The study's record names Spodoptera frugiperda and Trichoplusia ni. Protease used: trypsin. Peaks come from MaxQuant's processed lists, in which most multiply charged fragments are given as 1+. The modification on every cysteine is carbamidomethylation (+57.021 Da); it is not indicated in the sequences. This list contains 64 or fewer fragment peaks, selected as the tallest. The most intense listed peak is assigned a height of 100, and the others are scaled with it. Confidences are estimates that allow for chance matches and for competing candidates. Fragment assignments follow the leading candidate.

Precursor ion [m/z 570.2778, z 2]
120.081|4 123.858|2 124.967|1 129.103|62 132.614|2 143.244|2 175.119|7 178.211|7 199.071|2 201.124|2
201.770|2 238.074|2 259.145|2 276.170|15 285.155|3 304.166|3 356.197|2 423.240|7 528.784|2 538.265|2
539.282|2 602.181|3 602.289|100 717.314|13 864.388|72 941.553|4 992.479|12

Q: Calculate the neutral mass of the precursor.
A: 1138.541 Da, found by subtracting 1.00728 from the m/z and multiplying the difference by 2.

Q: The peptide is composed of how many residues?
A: Its length is 9 residues.

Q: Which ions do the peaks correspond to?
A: y1 +R (175.119) | y5 (602.289) | y6 +D (717.314) | y7 +F (864.388) | y8 +K (992.479) | b2 +FK (276.170) | b3 +F (423.240) | b4 +D (538.265) | b2-NH3 (259.145) | imm. F (120.081)

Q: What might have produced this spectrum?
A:
1. FKFDPSNER 0.99

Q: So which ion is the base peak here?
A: The ion observed at m/z 602.289 is y5. It represents the last 5 residues (PSNER), charge 1+.

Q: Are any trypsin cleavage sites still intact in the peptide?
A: 1 altogether: after K2.